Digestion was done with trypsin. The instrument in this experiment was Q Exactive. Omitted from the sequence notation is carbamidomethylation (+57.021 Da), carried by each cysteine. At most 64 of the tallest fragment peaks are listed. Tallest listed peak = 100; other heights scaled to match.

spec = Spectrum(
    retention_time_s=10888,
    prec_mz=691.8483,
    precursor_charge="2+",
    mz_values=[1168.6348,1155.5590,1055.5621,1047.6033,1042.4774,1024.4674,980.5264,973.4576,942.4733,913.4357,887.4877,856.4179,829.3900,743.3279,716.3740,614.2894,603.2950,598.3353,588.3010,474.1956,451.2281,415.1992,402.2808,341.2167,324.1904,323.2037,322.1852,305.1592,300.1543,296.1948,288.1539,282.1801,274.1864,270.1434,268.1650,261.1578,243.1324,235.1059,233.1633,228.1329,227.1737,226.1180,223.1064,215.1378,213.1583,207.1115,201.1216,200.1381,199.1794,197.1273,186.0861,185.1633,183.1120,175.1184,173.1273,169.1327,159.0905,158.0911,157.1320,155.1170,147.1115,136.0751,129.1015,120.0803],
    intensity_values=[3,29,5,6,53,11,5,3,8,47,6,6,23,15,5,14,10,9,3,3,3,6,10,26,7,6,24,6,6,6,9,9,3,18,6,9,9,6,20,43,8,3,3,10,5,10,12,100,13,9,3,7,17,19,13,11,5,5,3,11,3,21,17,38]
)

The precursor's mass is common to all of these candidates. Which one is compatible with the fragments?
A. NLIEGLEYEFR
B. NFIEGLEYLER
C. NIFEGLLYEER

A
Ion types: b and y; matched: 11 for A, 1 for B and 3 for C.

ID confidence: 99%
Identified fragments: 200.14 is a2, 1042.48 is y8, 913.44 is y7, 228.13 is b2, 120.08 is imm(F), 1155.56 is y9, 341.22 is b3, 322.19 is y2, 136.08 is imm(Y), 175.12 is y1, 743.33 is y5, 614.29 is y4, 199.18 is int. LI-CO, 1024.47 is y8-H2O, 215.14 is int. IE-CO, 243.13 is int. IE, 227.17 is int. LI, 324.19 is b3-NH3, 856.42 is y6, 323.20 is b3-H2O, 305.16 is y2-NH3, 300.15 is int. IEG, 158.09 is y1-NH3, 451.23 is y3